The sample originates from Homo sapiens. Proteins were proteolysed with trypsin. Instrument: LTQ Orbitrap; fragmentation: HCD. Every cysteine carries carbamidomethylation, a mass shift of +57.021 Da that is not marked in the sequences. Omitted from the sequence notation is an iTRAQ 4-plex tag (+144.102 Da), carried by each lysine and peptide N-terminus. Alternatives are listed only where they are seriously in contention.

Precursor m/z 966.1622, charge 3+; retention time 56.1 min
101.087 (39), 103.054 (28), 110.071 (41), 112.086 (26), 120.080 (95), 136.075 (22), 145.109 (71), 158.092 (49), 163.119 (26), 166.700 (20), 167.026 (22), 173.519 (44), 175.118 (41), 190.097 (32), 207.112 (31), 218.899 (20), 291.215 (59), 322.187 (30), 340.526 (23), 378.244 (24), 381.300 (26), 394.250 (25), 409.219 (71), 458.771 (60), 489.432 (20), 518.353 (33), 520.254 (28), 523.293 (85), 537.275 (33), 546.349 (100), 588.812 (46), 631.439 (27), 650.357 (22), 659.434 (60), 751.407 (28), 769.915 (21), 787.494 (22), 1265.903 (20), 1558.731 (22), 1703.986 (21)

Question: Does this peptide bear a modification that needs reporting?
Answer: None.

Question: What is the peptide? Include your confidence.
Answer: EKLQEEMLQREEAENTLQSFR, firm, 98%

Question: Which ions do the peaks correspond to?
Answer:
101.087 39 none
103.054 28 none
110.071 41 none
112.086 26 Imm-R-NH3
120.080 95 Imm-F
136.075 22 none
145.109 71 tag ion
158.092 49 y1-NH3+
163.119 26 none
166.700 20 none
167.026 22 none
173.519 44 none
175.118 41 y1+
190.097 32 none
207.112 31 none
218.899 20 none
291.215 59 none
322.187 30 y2+
340.526 23 none
378.244 24 none
381.300 26 none
394.250 25 b4++
409.219 71 y3+
458.771 60 b5++
489.432 20 none
518.353 33 a2+
520.254 28 y4-NH3+
523.293 85 b6++
537.275 33 y4+
546.349 100 b2+
588.812 46 b7++
631.439 27 a3+
650.357 22 y5+
659.434 60 b3+
751.407 28 y6+
769.915 21 none
787.494 22 b4+
1265.903 20 none
1558.731 22 none
1703.986 21 none